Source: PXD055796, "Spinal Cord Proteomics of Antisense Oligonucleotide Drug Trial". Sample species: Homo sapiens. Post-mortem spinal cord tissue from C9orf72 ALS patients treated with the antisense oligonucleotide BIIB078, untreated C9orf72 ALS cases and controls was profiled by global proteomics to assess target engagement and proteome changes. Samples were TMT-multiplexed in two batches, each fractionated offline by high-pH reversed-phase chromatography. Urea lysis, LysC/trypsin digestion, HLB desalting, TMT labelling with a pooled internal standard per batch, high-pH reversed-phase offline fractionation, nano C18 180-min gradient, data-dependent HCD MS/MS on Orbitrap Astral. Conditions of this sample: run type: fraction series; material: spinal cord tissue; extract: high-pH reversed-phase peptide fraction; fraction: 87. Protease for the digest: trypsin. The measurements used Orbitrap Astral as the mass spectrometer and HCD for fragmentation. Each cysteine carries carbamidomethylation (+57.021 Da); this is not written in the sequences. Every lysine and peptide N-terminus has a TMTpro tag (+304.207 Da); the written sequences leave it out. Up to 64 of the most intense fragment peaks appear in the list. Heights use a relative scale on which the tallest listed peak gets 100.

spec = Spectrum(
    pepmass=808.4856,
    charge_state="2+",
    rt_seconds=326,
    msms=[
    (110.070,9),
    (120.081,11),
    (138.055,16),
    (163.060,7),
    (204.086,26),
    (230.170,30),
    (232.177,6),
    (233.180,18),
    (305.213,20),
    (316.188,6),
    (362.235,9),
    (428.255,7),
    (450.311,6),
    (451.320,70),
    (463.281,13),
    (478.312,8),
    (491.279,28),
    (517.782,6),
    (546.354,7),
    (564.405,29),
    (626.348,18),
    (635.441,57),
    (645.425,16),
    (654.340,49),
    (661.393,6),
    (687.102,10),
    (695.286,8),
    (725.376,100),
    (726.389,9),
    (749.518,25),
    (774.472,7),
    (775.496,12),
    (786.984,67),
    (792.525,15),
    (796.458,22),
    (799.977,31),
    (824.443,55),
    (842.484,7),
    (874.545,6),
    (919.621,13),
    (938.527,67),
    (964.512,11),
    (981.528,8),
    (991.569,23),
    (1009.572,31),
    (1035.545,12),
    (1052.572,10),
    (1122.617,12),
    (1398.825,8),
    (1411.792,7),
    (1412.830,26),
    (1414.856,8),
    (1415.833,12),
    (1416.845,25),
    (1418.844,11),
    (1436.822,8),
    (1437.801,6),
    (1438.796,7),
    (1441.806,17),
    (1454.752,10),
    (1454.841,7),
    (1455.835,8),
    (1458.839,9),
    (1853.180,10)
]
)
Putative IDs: {"GEYAVR(cit)AIK": "90%"}
Mods: citrullination on R6
Calculated monoisotopic mass: 1614.9590 Da
Share of listed intensity explained: 45%
Bond coverage: 8 of 8
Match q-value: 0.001
Measured neutral mass: 1614.957 Da
Order not shown by the fragments: none
Fragment ions:
m/z 725.376: b_4
m/z 451.320: y_1
m/z 635.441: y_3
m/z 824.443: b_5
m/z 654.340: b_3
m/z 799.977: precursor-NH3 2+
m/z 564.405: y_2
m/z 491.279: b_2
m/z 305.213: cleaved tag
m/z 626.348: a_3
m/z 792.525: y_4
m/z 463.281: a_2
m/z 1035.545: b_7-NH3
m/z 775.496: y_4-NH3
m/z 964.512: b_6-NH3
m/z 1052.572: b_7
m/z 362.235: b_1
m/z 981.528: b_6
m/z 517.782: b_7-H2O 2+